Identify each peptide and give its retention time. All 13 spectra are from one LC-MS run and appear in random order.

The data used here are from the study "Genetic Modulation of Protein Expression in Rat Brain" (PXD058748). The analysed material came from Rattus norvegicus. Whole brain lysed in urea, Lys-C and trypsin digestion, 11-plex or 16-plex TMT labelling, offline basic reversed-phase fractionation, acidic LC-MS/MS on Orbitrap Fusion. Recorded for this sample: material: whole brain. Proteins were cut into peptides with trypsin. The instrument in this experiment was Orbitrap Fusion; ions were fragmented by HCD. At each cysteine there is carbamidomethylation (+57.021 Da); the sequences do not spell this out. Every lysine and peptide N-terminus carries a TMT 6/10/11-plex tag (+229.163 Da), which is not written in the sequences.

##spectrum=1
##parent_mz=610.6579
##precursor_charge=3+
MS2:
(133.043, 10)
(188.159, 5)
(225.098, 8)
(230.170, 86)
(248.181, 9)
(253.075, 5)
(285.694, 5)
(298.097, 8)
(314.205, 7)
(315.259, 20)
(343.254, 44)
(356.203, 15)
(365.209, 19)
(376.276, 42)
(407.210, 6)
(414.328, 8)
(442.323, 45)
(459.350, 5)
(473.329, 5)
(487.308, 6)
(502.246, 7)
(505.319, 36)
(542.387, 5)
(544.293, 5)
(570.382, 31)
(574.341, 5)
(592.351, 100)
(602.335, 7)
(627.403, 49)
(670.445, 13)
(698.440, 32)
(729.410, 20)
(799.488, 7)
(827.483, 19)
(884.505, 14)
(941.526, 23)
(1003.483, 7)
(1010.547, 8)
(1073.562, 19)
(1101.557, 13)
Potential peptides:
  LVQGAEGGCHSEK: 0.99
Explained peaks: 376.276 = y1 | 505.319 = y2 | 592.351 = y3 | 729.410 = y4 | 365.209 = y4²⁺ | 1003.483 = y7 | 502.246 = y7²⁺ | 343.254 = b1 | 442.323 = b2 | 570.382 = b3 | 627.403 = b4 | 698.440 = b5 | 827.483 = b6 | 884.505 = b7 | 941.526 = b8 | 1101.557 = b9 | 487.308 = y2-H2O | 574.341 = y3-H2O | 356.203 = y4-H2O²⁺ | 315.259 = a1 | 414.328 = a2 | 542.387 = a3 | 670.445 = a5 | 799.488 = a6 | 1073.562 = a9 | 225.098 = int. HS | 298.097 = int. CH | 133.043 = imm C(cam) | 230.170 = whole tag
RT: 16.3 min

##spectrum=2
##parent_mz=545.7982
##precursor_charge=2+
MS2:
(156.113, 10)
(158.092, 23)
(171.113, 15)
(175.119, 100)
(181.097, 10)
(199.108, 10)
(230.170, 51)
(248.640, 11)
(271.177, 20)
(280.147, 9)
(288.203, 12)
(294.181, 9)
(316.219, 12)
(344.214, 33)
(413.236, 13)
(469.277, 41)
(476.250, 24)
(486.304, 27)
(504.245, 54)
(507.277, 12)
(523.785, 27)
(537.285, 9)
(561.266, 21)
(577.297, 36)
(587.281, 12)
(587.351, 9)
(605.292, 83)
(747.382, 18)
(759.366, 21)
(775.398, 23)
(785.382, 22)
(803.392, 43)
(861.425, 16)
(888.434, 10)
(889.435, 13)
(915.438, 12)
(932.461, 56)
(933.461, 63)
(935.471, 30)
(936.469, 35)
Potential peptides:
  NCTPTLR: 0.99
Explained peaks: 175.119 = y1 | 288.203 = y2 | 486.304 = y4 | 587.351 = y5 | 294.181 = y5²⁺ | 747.382 = y6 | 344.214 = b1 | 504.245 = b2 | 605.292 = b3 | 803.392 = b5 | 158.092 = y1-NH3 | 271.177 = y2-NH3 | 469.277 = y4-NH3 | 587.281 = b3-H2O | 785.382 = b5-H2O | 316.219 = a1 | 476.250 = a2 | 577.297 = a3 | 775.398 = a5 | 537.285 = precursor-NH3²⁺ | 171.113 = int. TP-CO | 181.097 = int. TP-H2O | 199.108 = int. TP | 230.170 = whole tag
RT: 14.5 min

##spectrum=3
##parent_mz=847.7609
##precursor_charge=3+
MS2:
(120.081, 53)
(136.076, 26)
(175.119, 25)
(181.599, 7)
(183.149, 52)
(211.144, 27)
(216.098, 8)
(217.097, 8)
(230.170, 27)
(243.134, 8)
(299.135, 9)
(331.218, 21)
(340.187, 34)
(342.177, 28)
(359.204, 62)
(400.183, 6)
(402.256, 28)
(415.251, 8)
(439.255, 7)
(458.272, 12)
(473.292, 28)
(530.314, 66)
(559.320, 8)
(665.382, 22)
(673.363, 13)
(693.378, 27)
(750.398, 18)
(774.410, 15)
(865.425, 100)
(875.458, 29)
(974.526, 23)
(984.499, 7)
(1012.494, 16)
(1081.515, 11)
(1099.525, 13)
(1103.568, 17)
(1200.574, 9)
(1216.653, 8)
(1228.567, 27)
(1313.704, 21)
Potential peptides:
  TAAGYGDFSEPLEVTTNTVPSR: 0.99
Explained peaks: 175.119 = y1 | 359.204 = y3 | 458.272 = y4 | 559.320 = y5 | 673.363 = y6 | 774.410 = y7 | 875.458 = y8 | 974.526 = y9 | 1103.568 = y10 | 1216.653 = y11 | 1313.704 = y12 | 331.218 = b1 | 402.256 = b2 | 473.292 = b3 | 530.314 = b4 | 693.378 = b5 | 750.398 = b6 | 865.425 = b7 | 1012.494 = b8 | 1099.525 = b9 | 1228.567 = b10 | 342.177 = y3-NH3 | 1081.515 = b9-H2O | 665.382 = a5 | 984.499 = a8 | 1200.574 = a10 | 183.149 = int. PL-CO | 211.144 = int. PL | 216.098 = int. TN | 243.134 = int. LE | 340.187 = int. EPL | 439.255 = int. PLEV | 120.081 = imm F | 136.076 = imm Y | 230.170 = whole tag
RT: 43.3 min

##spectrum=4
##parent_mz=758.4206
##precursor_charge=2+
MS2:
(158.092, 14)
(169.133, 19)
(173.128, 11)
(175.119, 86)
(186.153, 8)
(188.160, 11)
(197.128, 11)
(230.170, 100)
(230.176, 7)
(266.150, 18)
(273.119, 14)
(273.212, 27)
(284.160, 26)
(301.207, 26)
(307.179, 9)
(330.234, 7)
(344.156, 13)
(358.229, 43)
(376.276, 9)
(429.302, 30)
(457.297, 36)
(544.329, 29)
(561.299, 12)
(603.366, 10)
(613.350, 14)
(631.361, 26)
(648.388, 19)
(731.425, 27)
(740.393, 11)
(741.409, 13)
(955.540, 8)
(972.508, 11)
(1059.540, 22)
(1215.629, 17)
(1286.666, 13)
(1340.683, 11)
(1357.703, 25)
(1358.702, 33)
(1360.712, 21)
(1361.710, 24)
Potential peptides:
  AGVSSQPVSLADR: 0.99
Explained peaks: 175.119 = y1 | 561.299 = y5 | 972.508 = y9 | 1059.540 = y10 | 1215.629 = y12 | 301.207 = b1 | 358.229 = b2 | 457.297 = b3 | 544.329 = b4 | 631.361 = b5 | 955.540 = b8 | 158.092 = y1-NH3 | 273.119 = y2-NH3 | 344.156 = y3-NH3 | 740.393 = y7-NH3 | 613.350 = b5-H2O | 741.409 = b6-H2O | 273.212 = a1 | 330.234 = a2 | 429.302 = a3 | 603.366 = a5 | 169.133 = int. PV-CO | 197.128 = int. PV | 266.150 = int. PVS-H2O | 284.160 = int. PVS | 230.170 = whole tag
RT: 23.4 min

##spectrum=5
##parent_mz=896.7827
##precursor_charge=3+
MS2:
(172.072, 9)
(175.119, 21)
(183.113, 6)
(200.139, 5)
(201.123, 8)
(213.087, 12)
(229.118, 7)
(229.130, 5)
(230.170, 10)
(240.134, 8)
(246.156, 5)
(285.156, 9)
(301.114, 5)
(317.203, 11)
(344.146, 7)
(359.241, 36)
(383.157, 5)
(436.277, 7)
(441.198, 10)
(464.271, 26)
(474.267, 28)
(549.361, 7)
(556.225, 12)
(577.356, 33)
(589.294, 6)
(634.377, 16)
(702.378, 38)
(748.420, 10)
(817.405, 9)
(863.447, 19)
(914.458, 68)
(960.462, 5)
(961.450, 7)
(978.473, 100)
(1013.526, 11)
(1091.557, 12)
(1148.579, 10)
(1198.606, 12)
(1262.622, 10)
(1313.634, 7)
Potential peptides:
  SFLGNDDIGNLDGQVPDLDDLAR: 0.99
Explained peaks: 175.119 = y1 | 246.156 = y2 | 359.241 = y3 | 474.267 = y4 | 589.294 = y5 | 702.378 = y6 | 817.405 = y7 | 914.458 = y8 | 1013.526 = y9 | 1198.606 = y11 | 1313.634 = y12 | 317.203 = b1 | 464.271 = b2 | 577.356 = b3 | 634.377 = b4 | 748.420 = b5 | 863.447 = b6 | 978.473 = b7 | 1091.557 = b8 | 1148.579 = b9 | 1262.622 = b10 | 229.130 = y2-NH3 | 960.462 = b7-H2O | 961.450 = b7-NH3 | 436.277 = a2 | 549.361 = a3 | 172.072 = int. GN | 201.123 = int. DI-CO | 213.087 = int. PD | 229.118 = int. DI | 285.156 = int. LGN | 301.114 = int. DGQ | 344.146 = int. DDI | 441.198 = int. PDLD | 556.225 = int. PDLDD | 230.170 = whole tag
RT: 59.1 min

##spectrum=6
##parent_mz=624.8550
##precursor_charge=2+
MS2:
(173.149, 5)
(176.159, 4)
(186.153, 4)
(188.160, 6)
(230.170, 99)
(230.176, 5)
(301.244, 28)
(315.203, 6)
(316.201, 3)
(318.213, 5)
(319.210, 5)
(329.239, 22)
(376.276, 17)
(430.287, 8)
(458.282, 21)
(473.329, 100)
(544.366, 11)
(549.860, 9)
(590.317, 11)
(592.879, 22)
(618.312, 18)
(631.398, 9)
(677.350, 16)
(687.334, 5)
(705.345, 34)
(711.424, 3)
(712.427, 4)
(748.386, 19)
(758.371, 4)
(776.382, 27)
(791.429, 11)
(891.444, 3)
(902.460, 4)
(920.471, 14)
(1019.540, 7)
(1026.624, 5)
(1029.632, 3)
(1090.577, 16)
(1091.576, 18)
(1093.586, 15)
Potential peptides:
  VECSAPK: 0.99
Explained peaks: 376.276 = y1 | 473.329 = y2 | 544.366 = y3 | 631.398 = y4 | 316.201 = y4²⁺ | 791.429 = y5 | 920.471 = y6 | 329.239 = b1 | 458.282 = b2 | 618.312 = b3 | 705.345 = b4 | 776.382 = b5 | 902.460 = y6-H2O | 687.334 = b4-H2O | 758.371 = b5-H2O | 301.244 = a1 | 430.287 = a2 | 590.317 = a3 | 677.350 = a4 | 748.386 = a5 | 230.170 = whole tag
RT: 16.0 min

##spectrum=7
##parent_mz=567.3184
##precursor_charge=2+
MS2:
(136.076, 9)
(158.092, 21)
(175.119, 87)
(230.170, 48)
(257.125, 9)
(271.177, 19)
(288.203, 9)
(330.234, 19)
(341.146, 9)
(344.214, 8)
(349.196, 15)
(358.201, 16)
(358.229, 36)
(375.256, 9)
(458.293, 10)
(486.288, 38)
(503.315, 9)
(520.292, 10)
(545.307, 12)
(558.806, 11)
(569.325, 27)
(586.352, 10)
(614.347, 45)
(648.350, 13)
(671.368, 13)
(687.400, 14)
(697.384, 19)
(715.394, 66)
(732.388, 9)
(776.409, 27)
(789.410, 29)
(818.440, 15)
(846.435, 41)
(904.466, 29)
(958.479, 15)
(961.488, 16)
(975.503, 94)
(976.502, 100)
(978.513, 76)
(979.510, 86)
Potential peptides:
  QQQTMLR: 0.99
Explained peaks: 175.119 = y1 | 288.203 = y2 | 520.292 = y4 | 648.350 = y5 | 776.409 = y6 | 358.229 = b1 | 486.288 = b2 | 614.347 = b3 | 715.394 = b4 | 846.435 = b5 | 158.092 = y1-NH3 | 271.177 = y2-NH3 | 697.384 = b4-H2O | 330.234 = a1 | 458.293 = a2 | 586.352 = a3 | 687.400 = a4 | 818.440 = a5 | 558.806 = precursor-NH3²⁺ | 257.125 = int. QQ | 230.170 = whole tag
RT: 13.9 min

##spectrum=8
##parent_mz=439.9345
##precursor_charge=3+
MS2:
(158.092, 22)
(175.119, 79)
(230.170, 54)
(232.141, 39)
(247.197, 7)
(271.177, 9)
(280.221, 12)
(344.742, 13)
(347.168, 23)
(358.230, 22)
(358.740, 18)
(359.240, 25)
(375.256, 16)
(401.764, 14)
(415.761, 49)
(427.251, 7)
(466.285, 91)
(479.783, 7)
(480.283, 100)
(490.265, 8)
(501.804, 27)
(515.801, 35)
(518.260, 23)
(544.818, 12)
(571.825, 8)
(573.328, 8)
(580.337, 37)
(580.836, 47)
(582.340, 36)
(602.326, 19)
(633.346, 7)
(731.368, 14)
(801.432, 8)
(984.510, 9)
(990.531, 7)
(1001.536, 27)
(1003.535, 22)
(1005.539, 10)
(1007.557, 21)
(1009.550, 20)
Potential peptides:
  KENEALR: 0.99
Explained peaks: 175.119 = y1 | 359.240 = y3 | 602.326 = y5 | 731.368 = y6 | 358.740 = b2²⁺ | 415.761 = b3²⁺ | 480.283 = b4²⁺ | 515.801 = b5²⁺ | 158.092 = y1-NH3 | 271.177 = y2-NH3 | 230.170 = whole tag
RT: 12.2 min

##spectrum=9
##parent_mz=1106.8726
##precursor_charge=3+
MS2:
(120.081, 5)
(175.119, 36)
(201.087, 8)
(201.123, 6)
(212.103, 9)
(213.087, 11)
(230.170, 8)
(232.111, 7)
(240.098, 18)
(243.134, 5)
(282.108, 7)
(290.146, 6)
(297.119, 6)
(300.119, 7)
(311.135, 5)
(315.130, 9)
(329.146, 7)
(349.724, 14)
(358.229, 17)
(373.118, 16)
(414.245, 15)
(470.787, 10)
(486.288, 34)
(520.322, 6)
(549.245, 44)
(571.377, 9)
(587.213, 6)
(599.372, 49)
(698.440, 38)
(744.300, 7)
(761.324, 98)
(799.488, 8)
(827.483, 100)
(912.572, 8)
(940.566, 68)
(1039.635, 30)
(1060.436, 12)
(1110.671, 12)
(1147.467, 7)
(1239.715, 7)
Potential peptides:
  QQLVELVAEQADLEQTFSPSDPDCVDR: 0.99
Explained peaks: 175.119 = y1 | 290.146 = y2 | 549.245 = y4 | 761.324 = y6 | 1060.436 = y9 | 1147.467 = y10 | 358.229 = b1 | 486.288 = b2 | 599.372 = b3 | 698.440 = b4 | 827.483 = b5 | 940.566 = b6 | 1039.635 = b7 | 1110.671 = b8 | 1239.715 = b9 | 744.300 = y6-NH3 | 571.377 = a3 | 799.488 = a5 | 912.572 = a6 | 201.087 = int. AE | 213.087 = int. DP | 243.134 = int. EL | 282.108 = int. PSD-H2O | 300.119 = int. PSD | 311.135 = int. AEQ-H2O | 315.130 = int. QAD | 329.146 = int. AEQ | 373.118 = int. PDC | 587.213 = int. PDCVD | 120.081 = imm F | 230.170 = whole tag
RT: 62.2 min

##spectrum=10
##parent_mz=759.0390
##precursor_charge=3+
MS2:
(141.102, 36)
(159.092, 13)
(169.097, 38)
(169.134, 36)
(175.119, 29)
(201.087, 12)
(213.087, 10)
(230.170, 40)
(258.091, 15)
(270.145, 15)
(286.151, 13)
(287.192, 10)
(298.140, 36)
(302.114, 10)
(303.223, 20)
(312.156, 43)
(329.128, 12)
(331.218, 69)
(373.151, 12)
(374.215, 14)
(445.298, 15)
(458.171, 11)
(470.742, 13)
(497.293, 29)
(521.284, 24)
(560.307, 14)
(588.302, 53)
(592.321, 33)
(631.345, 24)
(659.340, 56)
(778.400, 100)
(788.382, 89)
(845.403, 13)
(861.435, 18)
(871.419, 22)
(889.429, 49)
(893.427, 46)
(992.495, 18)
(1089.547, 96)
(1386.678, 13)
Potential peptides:
  TPCAETPAEPVDWAFAQR: 0.99
Explained peaks: 175.119 = y1 | 374.215 = y3 | 521.284 = y4 | 592.321 = y5 | 778.400 = y6 | 893.427 = y7 | 992.495 = y8 | 1089.547 = y9 | 1386.678 = y12 | 331.218 = b1 | 588.302 = b3 | 659.340 = b4 | 788.382 = b5 | 889.429 = b6 | 286.151 = y2-NH3 | 871.419 = b6-H2O | 303.223 = a1 | 560.307 = a3 | 631.345 = a4 | 861.435 = a6 | 141.102 = int. PA-CO | 169.097 = int. PA | 201.087 = int. AE | 258.091 = int. PC | 270.145 = int. TPA | 298.140 = int. PAE | 302.114 = int. DW | 312.156 = int. PVD | 329.128 = int. PCA | 373.151 = int. DWA | 458.171 = int. PCAE | 159.092 = imm W | 230.170 = whole tag
RT: 44.2 min

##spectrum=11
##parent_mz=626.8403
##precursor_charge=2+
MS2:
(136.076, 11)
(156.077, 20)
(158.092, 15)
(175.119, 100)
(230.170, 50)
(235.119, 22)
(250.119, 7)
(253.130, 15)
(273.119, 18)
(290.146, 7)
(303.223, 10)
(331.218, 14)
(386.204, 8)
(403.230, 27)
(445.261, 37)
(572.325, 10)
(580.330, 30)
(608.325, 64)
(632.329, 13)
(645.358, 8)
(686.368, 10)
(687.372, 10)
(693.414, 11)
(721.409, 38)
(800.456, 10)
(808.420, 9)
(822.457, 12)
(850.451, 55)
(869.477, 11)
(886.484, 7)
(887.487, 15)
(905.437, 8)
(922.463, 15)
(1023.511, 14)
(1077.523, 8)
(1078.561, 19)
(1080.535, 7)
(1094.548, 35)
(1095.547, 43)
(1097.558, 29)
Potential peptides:
  TNYLELDR: 0.99
Explained peaks: 175.119 = y1 | 290.146 = y2 | 403.230 = y3 | 645.358 = y5 | 808.420 = y6 | 922.463 = y7 | 331.218 = b1 | 445.261 = b2 | 608.325 = b3 | 721.409 = b4 | 850.451 = b5 | 1078.561 = b7 | 158.092 = y1-NH3 | 273.119 = y2-NH3 | 386.204 = y3-NH3 | 905.437 = y7-NH3 | 303.223 = a1 | 580.330 = a3 | 693.414 = a4 | 822.457 = a5 | 136.076 = imm Y | 230.170 = whole tag
RT: 30.9 min

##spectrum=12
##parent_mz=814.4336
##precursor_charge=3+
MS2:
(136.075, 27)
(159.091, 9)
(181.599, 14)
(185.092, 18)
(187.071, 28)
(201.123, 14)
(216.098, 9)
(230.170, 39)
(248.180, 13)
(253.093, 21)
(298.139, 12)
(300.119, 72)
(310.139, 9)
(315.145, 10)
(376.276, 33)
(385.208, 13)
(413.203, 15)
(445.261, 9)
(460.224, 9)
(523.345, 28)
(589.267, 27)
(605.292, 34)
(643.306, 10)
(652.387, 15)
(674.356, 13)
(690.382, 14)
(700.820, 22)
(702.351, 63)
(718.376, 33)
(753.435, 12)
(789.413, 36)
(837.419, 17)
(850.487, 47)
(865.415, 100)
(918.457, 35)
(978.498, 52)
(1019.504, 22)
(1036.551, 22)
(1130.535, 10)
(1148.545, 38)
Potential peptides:
  DDELYILTNVGEPTEFK: 0.99
Explained peaks: 376.276 = y1 | 523.345 = y2 | 652.387 = y3 | 753.435 = y4 | 850.487 = y5 | 1036.551 = y7 | 460.224 = b2 | 589.267 = b3 | 702.351 = b4 | 865.415 = b5 | 978.498 = b6 | 674.356 = a4 | 837.419 = a5 | 187.071 = int. GE | 216.098 = int. TN | 136.075 = imm Y | 230.170 = whole tag
RT: 57.3 min

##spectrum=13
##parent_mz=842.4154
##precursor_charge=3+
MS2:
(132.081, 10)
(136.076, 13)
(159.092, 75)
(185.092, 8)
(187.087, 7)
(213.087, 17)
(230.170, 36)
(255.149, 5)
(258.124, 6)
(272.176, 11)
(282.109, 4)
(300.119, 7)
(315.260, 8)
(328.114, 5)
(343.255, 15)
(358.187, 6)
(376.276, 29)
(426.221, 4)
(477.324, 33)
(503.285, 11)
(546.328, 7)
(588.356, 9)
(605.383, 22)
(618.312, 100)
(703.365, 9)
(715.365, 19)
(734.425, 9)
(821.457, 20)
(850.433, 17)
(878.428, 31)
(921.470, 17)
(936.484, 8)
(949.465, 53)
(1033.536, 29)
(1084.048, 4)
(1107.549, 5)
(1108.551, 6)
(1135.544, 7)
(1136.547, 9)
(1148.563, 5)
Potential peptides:
  ICDPYAWLEDPDSEQTK: 0.99
Explained peaks: 376.276 = y1 | 477.324 = y2 | 605.383 = y3 | 734.425 = y4 | 821.457 = y5 | 936.484 = y6 | 1033.536 = y7 | 1148.563 = y8 | 343.255 = b1 | 503.285 = b2 | 618.312 = b3 | 715.365 = b4 | 878.428 = b5 | 949.465 = b6 | 1135.544 = b7 | 588.356 = y3-NH3 | 315.260 = a1 | 850.433 = a5 | 921.470 = a6 | 1107.549 = a7 | 185.092 = int. DP-CO | 213.087 = int. DP | 258.124 = int. AW | 282.109 = int. PDS-H2O | 300.119 = int. PDS | 328.114 = int. DPD | 136.076 = imm Y | 159.092 = imm W | 230.170 = whole tag | 1108.551 = a7 isotope | 1136.547 = b7 isotope
RT: 53.4 min